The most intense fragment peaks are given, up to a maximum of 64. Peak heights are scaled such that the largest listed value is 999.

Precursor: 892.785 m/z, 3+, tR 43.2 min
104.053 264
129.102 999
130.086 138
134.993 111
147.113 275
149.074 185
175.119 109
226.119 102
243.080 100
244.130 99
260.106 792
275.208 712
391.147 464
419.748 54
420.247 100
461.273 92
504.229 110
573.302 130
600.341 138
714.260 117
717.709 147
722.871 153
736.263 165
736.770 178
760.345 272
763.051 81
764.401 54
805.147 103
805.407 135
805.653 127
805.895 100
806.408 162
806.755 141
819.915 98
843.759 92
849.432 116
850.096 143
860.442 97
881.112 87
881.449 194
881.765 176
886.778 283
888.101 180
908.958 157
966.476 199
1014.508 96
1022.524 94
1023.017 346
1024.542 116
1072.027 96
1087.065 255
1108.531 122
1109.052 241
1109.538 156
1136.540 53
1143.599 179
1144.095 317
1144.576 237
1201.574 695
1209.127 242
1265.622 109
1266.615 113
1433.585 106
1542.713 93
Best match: MQMLKLDKEN[+0.9840]AIDRAEQAEADKK
ID confidence: toss-up, 50%
Lower-ranked matches: MQMLKLDKEN[+0.9840]ALDRAEQAEADKK (toss-up, 50%)
Mass alone cannot separate the I and L versions.
Labelled peaks (first sequence): imm M at 104.053 | y1-H2O at 129.102 | y1-NH3 at 130.086 | y1 at 147.113 | b2-NH3 at 243.080 | DK internal at 244.130 | b2 at 260.106 | y2 at 275.208 | b3 at 391.147 | y4 at 461.273 | b4 at 504.229 | y10++ at 573.302 | y13++ at 722.871 | b7 at 860.442 | prec-H2O+++ at 886.778 | y16++ at 908.958 | y17++ at 966.476 | y18-NH3++ at 1014.508 | y18++ at 1023.017 | y19++ at 1087.065 | b19++ at 1108.531 | y20++ at 1143.599 | y20++ 13C at 1144.095 | b21++ at 1201.574 | y21++ at 1209.127 | b22++ at 1265.622 | y14-NH3 at 1542.713

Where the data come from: The sample comes from Homo sapiens. Sample conditions: run type: fraction series; material: ureter tissue; clinical group: healthy; extract: whole tissue protein extract, OFFGel isoelectric focusing prefractionation, tryptic digest; method: Q Exactive, 120 min reversed-phase gradient, DDA; fraction: OFFGel fraction 2. Peptides were produced with trypsin as the protease. MS/MS fragmentation: HCD.